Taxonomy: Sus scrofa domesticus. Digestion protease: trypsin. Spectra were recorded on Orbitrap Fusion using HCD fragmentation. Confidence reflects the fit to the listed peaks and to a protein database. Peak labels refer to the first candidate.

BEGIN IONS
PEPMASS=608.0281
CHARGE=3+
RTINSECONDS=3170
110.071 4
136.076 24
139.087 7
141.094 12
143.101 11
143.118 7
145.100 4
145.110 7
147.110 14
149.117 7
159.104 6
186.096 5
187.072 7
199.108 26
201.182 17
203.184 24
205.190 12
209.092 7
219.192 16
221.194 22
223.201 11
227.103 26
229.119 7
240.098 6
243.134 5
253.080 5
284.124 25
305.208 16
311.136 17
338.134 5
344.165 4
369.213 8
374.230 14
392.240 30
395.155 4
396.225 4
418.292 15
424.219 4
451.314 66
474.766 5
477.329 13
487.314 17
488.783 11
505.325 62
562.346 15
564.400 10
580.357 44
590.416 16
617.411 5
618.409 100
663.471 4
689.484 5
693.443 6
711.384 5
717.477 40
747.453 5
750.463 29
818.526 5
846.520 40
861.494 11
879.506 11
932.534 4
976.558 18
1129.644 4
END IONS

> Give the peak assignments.
y(1) +K(+304.21) at 451.314, y(2) +E at 580.357, y(3) +L at 693.443, y(4) +G at 750.463, y(5) +E at 879.506, y(6) +P at 976.558, y(6)^2+ at 488.783, b(1) +(+304.21)-S at 392.240, b(2) +L at 505.325, b(3) +L at 618.409, b(4) +V at 717.477, b(5) +E at 846.520, b(8) +PEG at 1129.644, y(2)-H2O at 562.346, y(5)-H2O at 861.494, b(2)-H2O at 487.314, a(2) at 477.329, a(3) at 590.416, a(4) at 689.484, a(5) at 818.526, internal EG at 187.072, internal EP-CO at 199.108, internal EP-H2O at 209.092, internal EP at 227.103, internal VE at 229.119, internal LE at 243.134, internal PEG at 284.124

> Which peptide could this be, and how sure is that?
(+304.21)-SLLVEPEGLEK(+304.21)
How sure: firm, 99%

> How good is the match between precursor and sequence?
The theoretical m/z is 608.0309, which gives an error of -4.6 ppm.

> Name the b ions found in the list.
b1, b2, b3, b4, b5 and b8.

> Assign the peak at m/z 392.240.
At m/z 392.240: b(1), corresponding to the first residue (S), charge 1+.